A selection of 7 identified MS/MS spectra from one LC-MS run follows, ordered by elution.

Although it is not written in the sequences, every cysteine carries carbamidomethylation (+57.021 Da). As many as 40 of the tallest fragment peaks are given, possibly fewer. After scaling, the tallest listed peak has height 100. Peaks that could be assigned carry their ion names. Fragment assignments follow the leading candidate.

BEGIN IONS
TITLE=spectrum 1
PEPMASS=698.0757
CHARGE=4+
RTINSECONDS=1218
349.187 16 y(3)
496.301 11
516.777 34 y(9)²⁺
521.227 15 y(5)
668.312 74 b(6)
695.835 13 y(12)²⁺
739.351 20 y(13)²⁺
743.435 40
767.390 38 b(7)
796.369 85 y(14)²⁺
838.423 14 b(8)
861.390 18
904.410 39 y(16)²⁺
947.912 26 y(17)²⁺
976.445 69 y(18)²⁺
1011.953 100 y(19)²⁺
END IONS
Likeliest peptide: ARNPNDVAGSSENSENDLRLEGDSSR [0.90]
Mods: none
Explained intensity: 89%
Precursor neutral mass: 2788.274 Da

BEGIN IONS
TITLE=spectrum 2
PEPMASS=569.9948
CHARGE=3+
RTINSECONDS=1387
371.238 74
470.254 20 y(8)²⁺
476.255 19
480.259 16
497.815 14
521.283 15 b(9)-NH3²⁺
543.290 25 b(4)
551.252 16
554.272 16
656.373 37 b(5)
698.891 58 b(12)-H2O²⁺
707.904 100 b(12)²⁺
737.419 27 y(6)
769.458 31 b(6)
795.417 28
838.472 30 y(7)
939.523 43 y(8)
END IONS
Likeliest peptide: KREEILTTSLKDFK [0.90]
Mods: none
Explained intensity: 68%
Precursor neutral mass: 1706.963 Da

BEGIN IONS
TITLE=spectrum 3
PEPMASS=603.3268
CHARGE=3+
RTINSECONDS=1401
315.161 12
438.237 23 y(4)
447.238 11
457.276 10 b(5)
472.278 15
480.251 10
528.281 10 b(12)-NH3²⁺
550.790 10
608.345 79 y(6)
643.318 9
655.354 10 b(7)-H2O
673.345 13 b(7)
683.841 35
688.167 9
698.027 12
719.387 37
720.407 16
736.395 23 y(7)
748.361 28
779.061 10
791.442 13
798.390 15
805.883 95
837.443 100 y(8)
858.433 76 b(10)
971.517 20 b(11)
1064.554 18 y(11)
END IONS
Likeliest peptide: SKVAASEAGGITQGIGAYK [0.90]
Mods: none
Explained intensity: 53%
Precursor neutral mass: 1806.959 Da

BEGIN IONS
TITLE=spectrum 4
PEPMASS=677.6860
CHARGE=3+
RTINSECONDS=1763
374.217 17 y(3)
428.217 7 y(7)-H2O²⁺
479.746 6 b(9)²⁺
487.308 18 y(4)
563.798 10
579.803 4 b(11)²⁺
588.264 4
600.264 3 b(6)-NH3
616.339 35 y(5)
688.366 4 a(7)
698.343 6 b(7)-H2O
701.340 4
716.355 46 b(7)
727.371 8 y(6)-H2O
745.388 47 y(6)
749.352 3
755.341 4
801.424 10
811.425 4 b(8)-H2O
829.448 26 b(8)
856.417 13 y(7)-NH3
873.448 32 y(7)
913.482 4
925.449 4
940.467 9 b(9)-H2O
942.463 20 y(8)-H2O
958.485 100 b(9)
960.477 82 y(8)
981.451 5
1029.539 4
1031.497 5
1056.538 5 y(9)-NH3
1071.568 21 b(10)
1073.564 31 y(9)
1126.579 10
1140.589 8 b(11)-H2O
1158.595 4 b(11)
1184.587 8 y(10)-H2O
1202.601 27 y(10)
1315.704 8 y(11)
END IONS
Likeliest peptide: KSDGTQVLEISQEELAQR [0.99]
Mods: none
Explained intensity: 90%
Precursor neutral mass: 2030.036 Da

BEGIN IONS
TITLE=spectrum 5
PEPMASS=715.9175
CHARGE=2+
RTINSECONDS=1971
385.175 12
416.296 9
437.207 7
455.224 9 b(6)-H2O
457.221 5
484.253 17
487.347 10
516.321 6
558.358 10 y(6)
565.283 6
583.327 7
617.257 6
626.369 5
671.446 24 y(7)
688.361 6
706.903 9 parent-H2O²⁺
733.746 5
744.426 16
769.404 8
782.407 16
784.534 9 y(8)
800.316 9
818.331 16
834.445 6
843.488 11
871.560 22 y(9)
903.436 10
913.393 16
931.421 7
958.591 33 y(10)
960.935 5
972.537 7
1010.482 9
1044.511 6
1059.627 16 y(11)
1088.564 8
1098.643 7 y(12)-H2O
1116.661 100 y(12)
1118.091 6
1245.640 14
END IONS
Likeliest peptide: GSGLGTSSILAAAVVK [0.90]
Mods: none
Explained intensity: 47%
Precursor neutral mass: 1429.820 Da

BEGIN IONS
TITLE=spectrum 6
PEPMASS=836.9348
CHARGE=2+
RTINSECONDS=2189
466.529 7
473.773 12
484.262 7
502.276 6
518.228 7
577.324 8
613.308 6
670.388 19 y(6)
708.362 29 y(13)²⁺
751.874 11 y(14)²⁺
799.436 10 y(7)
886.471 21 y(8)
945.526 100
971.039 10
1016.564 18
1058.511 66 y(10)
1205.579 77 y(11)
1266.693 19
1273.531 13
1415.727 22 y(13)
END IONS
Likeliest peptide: GISPLFGDSEPDLAVR [0.90]
Mods: none
Explained intensity: 54%
Precursor neutral mass: 1671.855 Da

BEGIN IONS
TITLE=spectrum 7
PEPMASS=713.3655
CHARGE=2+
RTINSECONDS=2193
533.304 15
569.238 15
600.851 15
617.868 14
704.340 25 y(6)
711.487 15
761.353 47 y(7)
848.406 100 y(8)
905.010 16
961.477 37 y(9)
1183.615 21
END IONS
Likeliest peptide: VFAFLSGPPDYGR [0.90]
Mods: none
Explained intensity: 65%
Precursor neutral mass: 1424.716 Da

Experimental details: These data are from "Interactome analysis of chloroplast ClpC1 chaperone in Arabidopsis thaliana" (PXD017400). Organism: Arabidopsis thaliana. In vivo substrate trapping of the chloroplast chaperone CLPC1 in Arabidopsis thaliana. Rosette leaf extracts from plants expressing STREPII-tagged CLPC1 wild type or a Walker B trap mutant were affinity purified and analysed by gel-slice LC-MS/MS to find enriched interactors. The sample: material: rosette leaf, StrepTactin affinity eluate. The proteins had been digested by trypsin. Run on Q Exactive.